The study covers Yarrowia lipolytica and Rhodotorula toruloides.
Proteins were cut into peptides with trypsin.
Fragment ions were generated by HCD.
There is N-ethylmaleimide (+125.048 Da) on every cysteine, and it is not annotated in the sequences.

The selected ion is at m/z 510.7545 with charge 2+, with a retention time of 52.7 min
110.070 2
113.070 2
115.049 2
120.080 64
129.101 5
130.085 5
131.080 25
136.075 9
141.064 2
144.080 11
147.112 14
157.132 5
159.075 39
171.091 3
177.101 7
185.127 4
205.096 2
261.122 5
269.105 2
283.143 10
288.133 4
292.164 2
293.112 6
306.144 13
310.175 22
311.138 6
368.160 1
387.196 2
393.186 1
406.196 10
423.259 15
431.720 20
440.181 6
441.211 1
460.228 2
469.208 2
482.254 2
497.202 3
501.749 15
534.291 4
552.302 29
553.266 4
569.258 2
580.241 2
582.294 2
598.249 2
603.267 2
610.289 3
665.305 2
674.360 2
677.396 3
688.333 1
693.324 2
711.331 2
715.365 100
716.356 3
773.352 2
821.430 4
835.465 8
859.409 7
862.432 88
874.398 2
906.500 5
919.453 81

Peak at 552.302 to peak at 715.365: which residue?
For a gap of 163.063, the match is tyrosine (Y), with residue mass 163.063.

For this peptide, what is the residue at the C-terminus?
That is lysine (K).

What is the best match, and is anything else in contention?
TGFYELYK
Assignment confidence: very high

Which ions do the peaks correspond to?
F immonium	120.080
y1-H2O	129.101
y1-NH3	130.085
a2	131.080
Y immonium	136.075
b2-H2O	141.064
y1	147.112
b2	159.075
internal GF-CO	177.101
internal GF	205.096
internal FY-CO	283.143
b3-H2O	288.133
y2-H2O	292.164
internal YE	293.112
b3	306.144
y2	310.175
internal FY	311.138
internal GFY	368.160
internal YEL	406.196
y3	423.259
y6++	431.720
internal FYE	440.181
a4	441.211
y7++	460.228
b4	469.208
internal GFYE	497.202
parent-H2O++	501.749
y4-H2O	534.291
y4	552.302
internal FYEL	553.266
internal YELY	569.258
b5-H2O	580.241
b5	598.249
b6-H2O	693.324
b6	711.331
y5	715.365
y6	862.432
b7	874.398
y7	919.453

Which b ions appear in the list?
b2, b3, b4, b5, b6 and b7.